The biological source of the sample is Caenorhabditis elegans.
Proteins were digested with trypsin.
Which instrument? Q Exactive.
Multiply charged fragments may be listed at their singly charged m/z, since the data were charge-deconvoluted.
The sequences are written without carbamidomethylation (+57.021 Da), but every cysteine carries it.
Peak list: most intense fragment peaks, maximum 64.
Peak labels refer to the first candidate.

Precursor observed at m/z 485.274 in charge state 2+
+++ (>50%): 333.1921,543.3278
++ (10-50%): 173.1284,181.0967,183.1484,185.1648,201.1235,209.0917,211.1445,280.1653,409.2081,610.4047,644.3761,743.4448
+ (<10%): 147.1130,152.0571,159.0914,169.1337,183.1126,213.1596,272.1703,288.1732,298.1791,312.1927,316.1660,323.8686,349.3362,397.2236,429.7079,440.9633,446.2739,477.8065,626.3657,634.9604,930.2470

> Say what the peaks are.
147.1130 [y1 +K] | 333.1921 [y2 +W] | 446.2739 [y3 +I] | 543.3278 [y4 +P] | 272.1703 [y4^2] | 644.3761 [y5 +T] | 743.4448 [y6 +V] | 316.1660 [y2-NH3] | 626.3657 [y5-H2O] | 209.0917 [b2-H2O] | 409.2081 [b4-H2O] | 298.1791 [a3] | 173.1284 [int VT-CO] | 183.1126 [int VT-H2O] | 183.1484 [int PI-CO] | 201.1235 [int VT] | 211.1445 [int PI] | 312.1927 [int TPI] | 397.2236 [int PIW] | 159.0914 [imm. W]

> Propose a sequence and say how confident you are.
EPVTPIWK (very high, 99%)

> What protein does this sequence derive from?
Large ribosomal subunit protein eL20 (rpl-18A, O44480), residues 25 to 32.